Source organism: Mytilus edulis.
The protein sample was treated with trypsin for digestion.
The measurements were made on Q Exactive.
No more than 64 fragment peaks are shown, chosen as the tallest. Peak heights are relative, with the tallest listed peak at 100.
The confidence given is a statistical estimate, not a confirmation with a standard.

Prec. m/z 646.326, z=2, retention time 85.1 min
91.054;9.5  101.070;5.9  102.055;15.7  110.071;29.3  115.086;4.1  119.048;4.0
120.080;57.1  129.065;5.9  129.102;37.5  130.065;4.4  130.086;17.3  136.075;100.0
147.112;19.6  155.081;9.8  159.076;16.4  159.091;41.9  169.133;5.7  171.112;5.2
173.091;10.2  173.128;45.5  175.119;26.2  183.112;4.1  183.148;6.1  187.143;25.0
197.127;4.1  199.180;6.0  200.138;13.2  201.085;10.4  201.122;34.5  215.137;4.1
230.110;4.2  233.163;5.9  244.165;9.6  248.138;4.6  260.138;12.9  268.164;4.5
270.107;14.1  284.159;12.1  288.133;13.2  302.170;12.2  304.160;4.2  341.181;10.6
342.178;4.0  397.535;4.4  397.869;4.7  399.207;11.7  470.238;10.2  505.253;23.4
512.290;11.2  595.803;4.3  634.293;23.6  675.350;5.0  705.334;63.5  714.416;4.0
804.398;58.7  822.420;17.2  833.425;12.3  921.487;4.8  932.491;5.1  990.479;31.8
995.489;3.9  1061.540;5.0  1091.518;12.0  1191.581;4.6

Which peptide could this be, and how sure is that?
SLTWVAEGC[+57.0215]LR
ID confidence: very high

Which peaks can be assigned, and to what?
y6 705.33
y7 804.40
a2 173.13
imm. W 159.09
b2 201.12
y8 990.48
y1 175.12
y5 634.29
y4 505.25
imm. E 102.06
b3 302.17
b3-H2O 284.16
y9 1091.52
b4-H2O 470.24
b2-H2O 183.11

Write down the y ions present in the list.
y1, y4, y5, y6, y7, y8 and y9.

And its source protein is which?
Uncharacterized protein (MEDL_41730, A0A8S3T5R7), residues 165 to 175; it is shared, with other genes numbering 2.

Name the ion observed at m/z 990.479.
m/z 990.479 corresponds to y8, i.e. the last 8 residues (WVAEGCLR), charge 1+.

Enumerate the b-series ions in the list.
b2 and b3.